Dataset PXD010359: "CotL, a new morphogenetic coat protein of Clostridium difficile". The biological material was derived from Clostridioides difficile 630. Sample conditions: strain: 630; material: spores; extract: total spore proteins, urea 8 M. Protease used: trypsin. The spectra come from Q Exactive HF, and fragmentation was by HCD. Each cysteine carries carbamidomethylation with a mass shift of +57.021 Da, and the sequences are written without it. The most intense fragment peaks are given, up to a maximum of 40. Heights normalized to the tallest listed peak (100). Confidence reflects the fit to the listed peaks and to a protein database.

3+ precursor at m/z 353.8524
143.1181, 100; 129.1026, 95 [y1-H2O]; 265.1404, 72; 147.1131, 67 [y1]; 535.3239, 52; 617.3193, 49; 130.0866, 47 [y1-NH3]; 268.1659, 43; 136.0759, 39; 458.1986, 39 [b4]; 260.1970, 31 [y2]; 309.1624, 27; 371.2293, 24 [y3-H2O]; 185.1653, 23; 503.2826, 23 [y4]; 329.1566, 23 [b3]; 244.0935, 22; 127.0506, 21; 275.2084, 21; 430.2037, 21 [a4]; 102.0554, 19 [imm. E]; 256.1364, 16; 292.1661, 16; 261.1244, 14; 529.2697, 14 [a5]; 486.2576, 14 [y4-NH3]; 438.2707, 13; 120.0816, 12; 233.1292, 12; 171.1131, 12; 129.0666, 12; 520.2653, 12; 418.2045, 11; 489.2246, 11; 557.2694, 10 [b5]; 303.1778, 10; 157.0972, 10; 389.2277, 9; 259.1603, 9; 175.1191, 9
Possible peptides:
  GDREVNEIK - near certain
Modified residues: none
Chemical formula: C43H74N14O17
Matched intensity: 39%
Bonds covered: 5 of 8
Organism: Clostridioides difficile
Measured neutral mass: 1058.535 Da
Order not shown by the fragments: G1-R3, N6-E7